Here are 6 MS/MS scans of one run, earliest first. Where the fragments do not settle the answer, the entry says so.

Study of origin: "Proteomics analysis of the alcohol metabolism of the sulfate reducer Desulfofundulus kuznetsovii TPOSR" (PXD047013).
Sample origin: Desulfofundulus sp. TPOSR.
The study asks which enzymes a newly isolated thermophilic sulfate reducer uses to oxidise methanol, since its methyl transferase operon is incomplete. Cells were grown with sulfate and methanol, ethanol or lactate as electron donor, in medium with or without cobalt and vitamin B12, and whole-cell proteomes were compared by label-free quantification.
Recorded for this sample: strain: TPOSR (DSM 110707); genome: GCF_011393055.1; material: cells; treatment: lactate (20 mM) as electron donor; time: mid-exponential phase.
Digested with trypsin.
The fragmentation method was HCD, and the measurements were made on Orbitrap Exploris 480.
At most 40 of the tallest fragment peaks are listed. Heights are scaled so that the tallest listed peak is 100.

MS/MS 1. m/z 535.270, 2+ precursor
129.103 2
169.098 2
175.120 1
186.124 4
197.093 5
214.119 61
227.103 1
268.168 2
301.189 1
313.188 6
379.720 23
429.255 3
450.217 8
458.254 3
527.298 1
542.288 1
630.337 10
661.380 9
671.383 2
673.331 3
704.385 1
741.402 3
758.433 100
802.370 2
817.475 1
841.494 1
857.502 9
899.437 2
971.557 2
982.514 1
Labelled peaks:
* 175.12 = y1
* 542.29 = y4
* 673.33 = y5
* 802.37 = y6
* 899.44 = y7
* 450.22 = y7 2+
* 268.17 = b3
Proposed peptides:
1. VAPEMMVHR	fairly high
Mods: none
Backbone bonds with an ion: 5 of 8
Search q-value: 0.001
Source protein: Dihydroxy-acid dehydratase (ilvD, A0A6N7INU7)

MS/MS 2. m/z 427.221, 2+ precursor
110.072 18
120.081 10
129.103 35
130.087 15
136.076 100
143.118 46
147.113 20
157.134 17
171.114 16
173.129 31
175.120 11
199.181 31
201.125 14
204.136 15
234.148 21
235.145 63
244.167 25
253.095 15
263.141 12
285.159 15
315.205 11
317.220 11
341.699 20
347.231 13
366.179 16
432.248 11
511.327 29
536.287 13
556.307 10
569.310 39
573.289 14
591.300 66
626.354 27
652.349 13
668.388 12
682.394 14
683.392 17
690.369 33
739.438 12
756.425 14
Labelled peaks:
* 147.11 = y1
* 234.15 = y2
* 347.23 = y3
* 591.30 = y5
* 690.37 = y6
* 263.14 = b2
* 129.10 = y1-H2O
* 130.09 = y1-NH3
* 573.29 = y5-H2O
* 235.15 = a2
* 136.08 = Y immonium
Proposed peptides:
1. YVEDLSK	high
Mods: none
Backbone bonds with an ion: 5 of 6
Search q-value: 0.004

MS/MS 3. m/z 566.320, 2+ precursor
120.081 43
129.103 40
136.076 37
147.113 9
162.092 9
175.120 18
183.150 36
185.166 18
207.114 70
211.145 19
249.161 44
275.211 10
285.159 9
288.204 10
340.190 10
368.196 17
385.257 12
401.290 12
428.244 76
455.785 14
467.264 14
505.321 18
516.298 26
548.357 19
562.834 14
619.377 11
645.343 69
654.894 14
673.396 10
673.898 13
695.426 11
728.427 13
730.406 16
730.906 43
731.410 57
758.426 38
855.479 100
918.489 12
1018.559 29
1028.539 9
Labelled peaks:
* 175.12 = y1
* 288.20 = y2
* 385.26 = y3
* 516.30 = y4
* 645.34 = y5
* 758.43 = y6
* 855.48 = y7
* 428.24 = y7 2+
* 249.16 = a2
* 183.15 = int(PL-CO)
* 211.15 = int(PL)
* 340.19 = int(PLE)
* 136.08 = Y immonium
Proposed peptides:
1. LYPLEMPLR	high
Mods: none
Backbone bonds with an ion: 7 of 8
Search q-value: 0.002

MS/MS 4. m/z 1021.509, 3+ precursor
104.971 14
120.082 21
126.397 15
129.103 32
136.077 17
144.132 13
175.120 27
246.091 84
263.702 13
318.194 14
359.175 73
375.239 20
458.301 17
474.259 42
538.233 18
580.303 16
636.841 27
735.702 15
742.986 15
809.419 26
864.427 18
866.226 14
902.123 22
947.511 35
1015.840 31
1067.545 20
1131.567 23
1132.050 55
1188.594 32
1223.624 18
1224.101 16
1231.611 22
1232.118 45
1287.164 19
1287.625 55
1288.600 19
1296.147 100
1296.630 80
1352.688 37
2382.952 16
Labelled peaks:
* 175.12 = y1
* 375.24 = y3
* 947.51 = y8
* 474.26 = y8 2+
* 580.30 = y10 2+
* 636.84 = y11 2+
* 1067.55 = y18 2+
* 1188.59 = y20 2+
* 1232.12 = y21 2+
* 1296.15 = y22 2+
* 1352.69 = y23 2+
* 902.12 = y23 3+
* 246.09 = b2
* 359.18 = b3
* 1132.05 = b19 2+
* 1287.63 = y22-NH3 2+
* 1015.84 = p-NH3 3+
* 120.08 = F immonium
Proposed peptides:
1. MNLIQSLEQEQ[Deamidated]MKTDIPDFRPGDTVR	very low
2. MNLIQSLEQ[Deamidated]EQMKTDIPDFRPGDTVR	very low

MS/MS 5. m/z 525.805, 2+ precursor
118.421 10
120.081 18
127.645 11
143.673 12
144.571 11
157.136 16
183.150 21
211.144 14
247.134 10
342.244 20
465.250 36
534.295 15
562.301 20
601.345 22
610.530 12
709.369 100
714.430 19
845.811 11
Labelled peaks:
* 342.24 = y3
* 465.25 = b4
* 562.30 = b5
* 709.37 = b6
* 183.15 = int(PL-CO)
* 211.14 = int(PL)
* 120.08 = F immonium
Proposed peptides:
1. HLVDPFPLL	low

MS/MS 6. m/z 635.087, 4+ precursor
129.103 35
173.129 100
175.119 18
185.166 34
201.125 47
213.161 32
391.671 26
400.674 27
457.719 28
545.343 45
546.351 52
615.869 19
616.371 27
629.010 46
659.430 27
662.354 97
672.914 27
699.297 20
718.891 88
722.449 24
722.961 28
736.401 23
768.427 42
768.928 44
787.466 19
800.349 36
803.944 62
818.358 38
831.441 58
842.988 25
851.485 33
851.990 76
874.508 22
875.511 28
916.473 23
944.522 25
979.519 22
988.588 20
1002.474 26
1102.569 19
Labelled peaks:
* 175.12 = y1
* 736.40 = y6
* 979.52 = y8
* 662.35 = y12 2+
* 718.89 = y13 2+
* 768.43 = y14 2+
* 803.94 = y15 2+
* 818.36 = b7
* 1002.47 = b9
* 851.49 = y16-H2O 2+
* 699.30 = b6-H2O
* 800.35 = b7-H2O
* 400.67 = b7-H2O 2+
* 768.93 = y14 2+ iso1
Proposed peptides:
1. HAE[Methyl]FM[Oxidation]ATLAVIGSSLDKFATEIR	very low
2. H[Oxidation]AE[Methyl]FMATLAVIGSSLDKFATEIR	very low